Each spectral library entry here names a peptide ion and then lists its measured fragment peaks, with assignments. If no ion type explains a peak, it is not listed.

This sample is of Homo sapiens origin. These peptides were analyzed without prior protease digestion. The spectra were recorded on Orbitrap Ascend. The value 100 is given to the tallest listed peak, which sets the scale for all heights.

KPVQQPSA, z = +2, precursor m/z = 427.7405
177.087 6 y2
226.155 10 b2
274.140 38 y3
307.214 13 b3-H2O
325.188 9 internal PVQ
325.224 13 b3
384.188 8 y4-H2O
418.734 7 precursor-H2O^2
436.255 21 b4-NH3
453.245 13 internal PVQQ
453.280 10 b4
564.314 43 b5-NH3
581.341 100 b5
765.427 17 b7
ID confidence: 0.99

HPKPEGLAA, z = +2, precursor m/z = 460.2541
110.071 62 imm H
161.092 24 y2
199.108 3 internal PE-CO
209.093 2 internal PE-H2O
226.155 6 internal PK
227.103 4 internal PE
235.119 20 b2
284.124 4 internal PEG
345.205 9 b3-H2O
363.214 2 b3
397.208 6 internal PEGL
468.246 4 internal PEGLA
557.293 19 y6
571.299 7 b5-H2O
589.308 8 b5
622.356 19 internal PKPEGL
628.320 8 b6-H2O
646.334 13 b6
685.388 7 y7
731.423 75 a7
741.405 62 b7-H2O
759.416 61 b7
764.428 2 y8-H2O
782.441 77 y8
802.457 100 a8
812.443 22 b8-H2O
830.454 33 b8
919.501 94 precursor
ID confidence: 0.99